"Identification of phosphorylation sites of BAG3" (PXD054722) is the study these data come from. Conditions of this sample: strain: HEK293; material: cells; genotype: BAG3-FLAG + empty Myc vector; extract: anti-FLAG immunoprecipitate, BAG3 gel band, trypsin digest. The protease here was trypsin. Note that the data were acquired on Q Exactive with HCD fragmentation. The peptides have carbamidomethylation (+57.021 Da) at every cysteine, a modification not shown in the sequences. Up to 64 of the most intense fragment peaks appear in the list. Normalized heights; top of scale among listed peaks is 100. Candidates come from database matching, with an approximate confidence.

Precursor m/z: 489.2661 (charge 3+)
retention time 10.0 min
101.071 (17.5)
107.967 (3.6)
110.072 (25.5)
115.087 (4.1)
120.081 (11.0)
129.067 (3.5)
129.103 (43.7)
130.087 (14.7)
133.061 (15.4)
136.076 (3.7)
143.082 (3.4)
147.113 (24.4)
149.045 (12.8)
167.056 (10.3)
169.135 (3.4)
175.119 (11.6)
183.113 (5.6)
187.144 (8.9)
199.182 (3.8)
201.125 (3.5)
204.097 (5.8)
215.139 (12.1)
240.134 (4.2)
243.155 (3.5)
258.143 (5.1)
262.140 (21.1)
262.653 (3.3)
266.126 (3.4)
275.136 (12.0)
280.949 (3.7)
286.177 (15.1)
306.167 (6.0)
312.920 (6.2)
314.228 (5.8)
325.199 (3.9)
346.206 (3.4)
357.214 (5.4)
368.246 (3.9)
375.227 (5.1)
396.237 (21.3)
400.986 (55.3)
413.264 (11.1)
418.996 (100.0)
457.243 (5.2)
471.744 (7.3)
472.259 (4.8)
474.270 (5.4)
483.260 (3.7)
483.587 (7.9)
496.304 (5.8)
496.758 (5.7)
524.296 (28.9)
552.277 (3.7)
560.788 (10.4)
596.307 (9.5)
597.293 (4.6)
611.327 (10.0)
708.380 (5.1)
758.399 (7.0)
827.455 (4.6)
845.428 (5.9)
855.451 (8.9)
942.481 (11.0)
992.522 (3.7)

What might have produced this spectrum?
RPAAQPSFHQAQK
Estimated probability: 0.90
Other possibilities: none

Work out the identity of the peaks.
147.113 (y1 +K), 346.206 (y3 +AQ), 474.270 (y4 +Q), 611.327 (y5 +H), 306.167 (y5^2), 758.399 (y6 +F), 845.428 (y7 +S), 942.481 (y8 +P), 471.744 (y8^2), 325.199 (b3 +RPA), 396.237 (b4 +A), 524.296 (b5 +Q), 262.653 (b5^2), 708.380 (b7 +PS), 855.451 (b8 +F), 496.758 (b9^2 +H), 560.788 (b10^2 +Q), 596.307 (b11^2 +A), 129.103 (y1-H2O), 130.087 (y1-NH3), 258.143 (y2-NH3), 457.243 (y4-NH3), 552.277 (b10-NH3^2), 496.304 (a5), 827.455 (a8), 483.260 (precursor-H2O^3), 483.587 (precursor-NH3^3), 240.134 (internal PAA), 101.071 (imm. Q), 110.072 (imm. H), 120.081 (imm. F)

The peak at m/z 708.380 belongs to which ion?
At m/z 708.380 the ion is b7, which denotes the first 7 residues (RPAAQPS), charge 1+.

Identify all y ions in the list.
y1, y3, y4, y5, y6, y7 and y8.

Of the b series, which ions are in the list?
b3, b4, b5, b7, b8, b9, b10 and b11.